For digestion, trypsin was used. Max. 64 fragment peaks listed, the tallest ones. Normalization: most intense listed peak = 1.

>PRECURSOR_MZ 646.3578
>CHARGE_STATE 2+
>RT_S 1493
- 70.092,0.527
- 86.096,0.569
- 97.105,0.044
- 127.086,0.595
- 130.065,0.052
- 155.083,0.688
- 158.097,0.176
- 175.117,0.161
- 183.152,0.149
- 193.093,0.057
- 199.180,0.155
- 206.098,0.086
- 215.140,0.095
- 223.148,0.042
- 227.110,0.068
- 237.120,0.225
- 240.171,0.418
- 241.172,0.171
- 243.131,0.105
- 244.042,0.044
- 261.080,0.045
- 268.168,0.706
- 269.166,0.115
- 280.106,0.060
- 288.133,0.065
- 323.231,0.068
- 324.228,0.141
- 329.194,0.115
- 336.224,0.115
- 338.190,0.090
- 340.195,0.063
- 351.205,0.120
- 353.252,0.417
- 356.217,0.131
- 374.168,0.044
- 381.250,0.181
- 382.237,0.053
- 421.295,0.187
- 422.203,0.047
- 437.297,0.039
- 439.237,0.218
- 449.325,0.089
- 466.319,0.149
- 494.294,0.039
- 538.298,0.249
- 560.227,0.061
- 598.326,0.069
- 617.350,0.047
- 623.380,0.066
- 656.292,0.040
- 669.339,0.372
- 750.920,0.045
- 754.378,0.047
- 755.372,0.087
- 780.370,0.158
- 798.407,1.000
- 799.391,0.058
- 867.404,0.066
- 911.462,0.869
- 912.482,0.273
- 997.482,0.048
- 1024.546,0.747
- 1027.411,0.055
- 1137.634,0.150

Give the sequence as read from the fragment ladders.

Precursor neutral mass is 1290.701 Da (m/z 646.3578, charge state 2+).

Reading from the C-terminal end, the y series starts at water plus a proton (19.018):
y1 175.117: +156.099 = R
y2 338.190: +163.073 = Y
y3 439.237: +101.047 = T
y4 538.298: +99.061 = V
y5 669.339: +131.041 = M
y7 911.462: +242.123 = a gap (could be E + L/I, or K + N, in either order)
y8 1024.546: +113.084 = L/I
y9 1137.634: +113.088 = L/I
Spacing between the final y ion and MH+: 154.07 = a gap (could be G + P, in either order)

The b ions, taken from the N-terminus, build up from a proton (1.007):
b2 155.083: +154.076 = a gap (could be G + P, in either order)
b3 268.168: +113.085 = L/I
b4 381.250: +113.082 = L/I
b6 623.380: +242.130 = a gap (could be E + L/I, or K + N, in either order)

Putting the steps together: (154.076 Da)LL(242.130 Da)MVTYR. This is not a full sequence. L stands for leucine or isoleucine, which have the same mass.

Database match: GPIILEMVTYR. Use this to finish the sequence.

154.076: GP, 154.074 by calculation
242.130: LE, 242.127 by calculation
Peptide mass: 1290.701 Da (calculated).

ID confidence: 99%
Peak identities: 175.12 (y1), 338.19 (y2), 439.24 (y3), 538.30 (y4), 669.34 (y5), 798.41 (y6), 911.46 (y7), 1024.55 (y8), 1137.63 (y9), 155.08 (b2), 268.17 (b3), 381.25 (b4), 623.38 (b6), 158.10 (y1-NH3), 422.20 (y3-NH3), 780.37 (y6-H2O), 127.09 (a2), 240.17 (a3), 353.25 (a4), 215.14 (int(LE-CO)), 243.13 (int(LE)), 324.23 (int(PII)), 356.22 (int(ILE)), 86.10 (immonium L/I), 241.17 (a3 M+1), 269.17 (b3 M+1)